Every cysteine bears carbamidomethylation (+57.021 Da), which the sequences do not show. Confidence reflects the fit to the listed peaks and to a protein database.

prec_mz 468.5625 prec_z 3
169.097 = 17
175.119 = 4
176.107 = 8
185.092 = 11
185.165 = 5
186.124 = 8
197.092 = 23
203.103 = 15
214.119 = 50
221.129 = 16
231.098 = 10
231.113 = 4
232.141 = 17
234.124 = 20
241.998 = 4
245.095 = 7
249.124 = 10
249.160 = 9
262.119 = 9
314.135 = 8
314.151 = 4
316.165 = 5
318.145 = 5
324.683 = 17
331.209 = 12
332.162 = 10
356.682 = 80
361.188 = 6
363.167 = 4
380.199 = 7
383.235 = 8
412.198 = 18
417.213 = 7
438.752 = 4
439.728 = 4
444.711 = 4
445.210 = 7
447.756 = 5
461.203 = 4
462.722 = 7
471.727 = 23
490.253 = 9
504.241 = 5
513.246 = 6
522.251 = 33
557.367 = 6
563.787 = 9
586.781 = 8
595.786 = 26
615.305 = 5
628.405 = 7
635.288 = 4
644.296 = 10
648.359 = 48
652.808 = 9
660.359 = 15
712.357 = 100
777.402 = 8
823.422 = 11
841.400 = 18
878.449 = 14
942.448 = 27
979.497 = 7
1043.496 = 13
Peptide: VNFTTEPM(ox)HVGR
ID confidence: 99%
Mods: oxidation on M8; Chemical formula: C60H94N18O19S; Explained intensity: 82%; Cleavages seen: 10 of 11
Assigned peaks: 175.119 y1+; 185.092 TT-H2O internal; 186.124 a2+; 197.092 b2-NH3+; 203.103 TT internal; 214.119 b2+; 221.129 FT-CO internal; 231.098 TE internal; 231.113 FT-H2O internal; 232.141 y2+; 234.124 NF-CO internal; 245.095 PM(ox) internal; 249.124 FT internal; 262.119 NF internal; 324.683 y6-CH4SO++; 331.209 y3+; 356.682 y6++; 361.188 b3+; 363.167 NFT internal; 412.198 y7-H2O++; 439.728 y8-CH4SO++; 445.210 b4-NH3+; 462.722 y8-H2O++; 471.727 y8++; 490.253 y9-CH4SO++; 513.246 y9-H2O++; 522.251 y9++; 563.787 y10-CH4SO++; 586.781 b10++; 595.786 y10++; 615.305 y5+; 644.296 y11-NH3++; 648.359 y6-CH4SO+; 652.808 y11++; 712.357 y6+; 777.402 y7-CH4SO+; 841.400 y7+; 878.449 y8-CH4SO+; 942.448 y8+; 979.497 y9-CH4SO+; 1043.496 y9+

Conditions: The sample derives from Dehalococcoides mccartyi CBDB1. The study examines how the proteome and the lysine acetylome of the organohalide-respiring bacterium Dehalococcoides mccartyi strain CBDB1 change across growth phases when it grows on 1,2,3-trichlorobenzene. Triplicate cultures were harvested in exponential and stationary phase. A second experiment also covered the inoculum and a control culture without electron acceptor, alongside transcript quantification of reductive dehalogenase genes. Sample conditions: strain: CBDB1; material: cells; medium: carbonate-buffered synthetic medium with acetate, hydrogen and 1,2,3-trichlorobenzene. The proteins underwent trypsin digestion.